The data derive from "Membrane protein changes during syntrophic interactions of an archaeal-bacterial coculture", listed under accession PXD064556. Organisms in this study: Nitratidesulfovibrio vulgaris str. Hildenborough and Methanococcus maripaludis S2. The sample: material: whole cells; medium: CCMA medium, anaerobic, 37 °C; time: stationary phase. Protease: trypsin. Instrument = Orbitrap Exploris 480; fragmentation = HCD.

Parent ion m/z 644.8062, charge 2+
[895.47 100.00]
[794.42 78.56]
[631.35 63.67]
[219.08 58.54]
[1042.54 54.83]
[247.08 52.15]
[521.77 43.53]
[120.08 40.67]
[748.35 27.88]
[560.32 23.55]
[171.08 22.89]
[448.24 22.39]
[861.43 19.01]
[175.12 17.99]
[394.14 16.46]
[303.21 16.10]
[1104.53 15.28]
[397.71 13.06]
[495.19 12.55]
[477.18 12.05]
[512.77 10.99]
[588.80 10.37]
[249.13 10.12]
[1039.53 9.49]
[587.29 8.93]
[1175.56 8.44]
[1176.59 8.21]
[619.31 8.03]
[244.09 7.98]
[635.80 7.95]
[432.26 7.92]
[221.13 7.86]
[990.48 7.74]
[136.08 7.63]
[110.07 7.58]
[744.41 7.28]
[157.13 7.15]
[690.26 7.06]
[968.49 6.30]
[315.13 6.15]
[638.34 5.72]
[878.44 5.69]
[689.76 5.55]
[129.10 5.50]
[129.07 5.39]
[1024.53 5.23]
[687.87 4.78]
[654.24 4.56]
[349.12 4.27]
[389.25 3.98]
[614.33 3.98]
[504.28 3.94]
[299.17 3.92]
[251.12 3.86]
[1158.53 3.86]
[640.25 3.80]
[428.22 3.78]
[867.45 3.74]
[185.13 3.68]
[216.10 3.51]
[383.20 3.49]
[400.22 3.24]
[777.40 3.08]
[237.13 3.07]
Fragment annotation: 175.12 -> y1, 303.21 -> y2, 432.26 -> y3, 560.32 -> y4, 631.35 -> y5, 794.42 -> y6, 397.71 -> y6 2+, 895.47 -> y7, 448.24 -> y7 2+, 1042.54 -> y8, 521.77 -> y8 2+, 587.29 -> y9 2+, 247.08 -> b2, 394.14 -> b3, 495.19 -> b4, 614.33 -> y5-NH3, 777.40 -> y6-NH3, 878.44 -> y7-NH3, 1024.53 -> y8-H2O, 512.77 -> y8-H2O 2+, 477.18 -> b4-H2O, 640.25 -> b5-H2O, 219.08 -> a2, 635.80 -> precursor-H2O 2+, 221.13 -> internal-FT-CO, 249.13 -> internal-FT, 120.08 -> Imm-F, 136.08 -> Imm-Y
Peptide matches:
* DMFTYAQEKR | firm
Modifications: none
Formula: C56H85N15O18S
Calculated mass: 1287.5918 Da
Mass error: +4.7 ppm
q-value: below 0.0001
Protein's organism: Nitratidesulfovibrio vulgaris
Looks chimeric with: IANEIEDDTLR, 2+, precursor 644.83. Ions: 185.13 -> b2, 299.17 -> b3, 389.25 -> y3, 428.22 -> b4, 504.28 -> y4, 619.31 -> y5, 748.35 -> y6, 861.43 -> y7, 990.48 -> y8, 1104.53 -> y9, 1175.56 -> y10